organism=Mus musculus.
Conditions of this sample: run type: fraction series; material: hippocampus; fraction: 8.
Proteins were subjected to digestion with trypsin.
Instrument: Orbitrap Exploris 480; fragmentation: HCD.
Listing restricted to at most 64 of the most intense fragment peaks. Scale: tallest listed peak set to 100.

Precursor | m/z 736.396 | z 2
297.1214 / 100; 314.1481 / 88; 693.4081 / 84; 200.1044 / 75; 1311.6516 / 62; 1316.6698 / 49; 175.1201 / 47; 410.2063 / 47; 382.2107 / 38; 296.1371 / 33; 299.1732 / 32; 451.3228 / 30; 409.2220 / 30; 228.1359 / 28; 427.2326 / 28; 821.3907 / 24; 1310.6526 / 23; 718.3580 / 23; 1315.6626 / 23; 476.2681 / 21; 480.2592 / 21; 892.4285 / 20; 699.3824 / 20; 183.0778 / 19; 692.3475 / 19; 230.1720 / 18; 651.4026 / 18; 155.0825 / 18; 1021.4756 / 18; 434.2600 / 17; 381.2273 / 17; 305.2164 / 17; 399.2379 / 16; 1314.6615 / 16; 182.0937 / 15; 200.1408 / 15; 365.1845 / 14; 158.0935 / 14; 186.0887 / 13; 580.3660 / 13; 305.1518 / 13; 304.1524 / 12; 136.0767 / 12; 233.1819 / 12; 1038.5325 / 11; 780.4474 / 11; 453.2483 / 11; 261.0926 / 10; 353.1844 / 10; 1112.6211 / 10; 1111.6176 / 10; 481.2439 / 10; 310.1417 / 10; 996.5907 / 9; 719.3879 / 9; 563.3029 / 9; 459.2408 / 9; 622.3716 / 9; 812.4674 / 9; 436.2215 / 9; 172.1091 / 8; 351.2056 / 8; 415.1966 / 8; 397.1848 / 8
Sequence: [TMTpro]-EEEEAEK[TMTpro] - confident
PTMs: a TMTpro tag on the N-terminus and a TMTpro tag on K7
Calculated monoisotopic mass: 1470.7699 Da
Bond coverage: 6 of 6
Precursor neutral mass: 1470.777 Da
Order not shown by the fragments: none
Annotation: 305.2164 [tag ion], 382.2107 [y4-NH3++], 434.2600 [b1], 451.3228 [y1], 563.3029 [b2], 580.3660 [y2], 651.4026 [y3], 692.3475 [b3], 780.4474 [y4], 821.3907 [b4], 892.4285 [b5], 1021.4756 [b6], 1038.5325 [y6]